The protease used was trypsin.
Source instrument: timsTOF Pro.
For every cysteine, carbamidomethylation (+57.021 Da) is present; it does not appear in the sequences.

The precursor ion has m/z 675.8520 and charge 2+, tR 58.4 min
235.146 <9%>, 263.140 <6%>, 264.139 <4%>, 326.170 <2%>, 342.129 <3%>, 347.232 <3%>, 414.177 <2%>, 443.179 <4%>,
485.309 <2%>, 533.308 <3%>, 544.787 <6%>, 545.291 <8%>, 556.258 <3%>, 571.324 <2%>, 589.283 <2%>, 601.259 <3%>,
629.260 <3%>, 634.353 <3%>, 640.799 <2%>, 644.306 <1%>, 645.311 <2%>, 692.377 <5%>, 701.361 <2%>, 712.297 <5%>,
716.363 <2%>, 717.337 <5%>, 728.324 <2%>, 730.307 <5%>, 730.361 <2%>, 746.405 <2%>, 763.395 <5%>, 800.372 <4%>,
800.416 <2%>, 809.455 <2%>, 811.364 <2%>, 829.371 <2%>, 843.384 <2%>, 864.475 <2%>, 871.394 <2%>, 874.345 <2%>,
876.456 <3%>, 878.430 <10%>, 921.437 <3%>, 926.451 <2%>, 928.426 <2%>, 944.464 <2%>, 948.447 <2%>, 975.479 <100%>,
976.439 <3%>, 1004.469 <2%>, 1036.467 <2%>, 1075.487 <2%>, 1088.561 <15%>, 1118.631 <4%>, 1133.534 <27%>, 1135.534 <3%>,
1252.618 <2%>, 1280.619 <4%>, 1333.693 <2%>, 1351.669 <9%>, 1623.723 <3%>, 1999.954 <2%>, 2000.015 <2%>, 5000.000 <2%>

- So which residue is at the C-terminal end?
  Lysine (K)

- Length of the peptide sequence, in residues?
  11 residues long.

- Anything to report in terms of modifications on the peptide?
  None.

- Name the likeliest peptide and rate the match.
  {"VYLPDETWTVK": "confident, 99%"}

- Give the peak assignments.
  235.146	a2
263.140	b2
326.170	LPD internal
342.129	PDE internal
347.232	y3
443.179	PDET internal
533.308	y4
544.787	y9++
545.291	y9++ 13C
629.260	PDETW internal
634.353	y5
717.337	b6
730.307	PDETWT internal
763.395	y6
800.372	b7-H2O
878.430	y7
975.479	y8
1004.469	b8
1088.561	y9

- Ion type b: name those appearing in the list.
  b2, b6 and b8.

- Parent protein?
  Cyclin-G-associated kinase (EDS130_LOCUS13841, A0A814DBQ6, Adineta ricciae), residues 211 to 221; number of other genes with the same peptide: 7.

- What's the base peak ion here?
  Peak at m/z 975.479, assigned y8: the last 8 residues (PDETWTVK), charge 1+.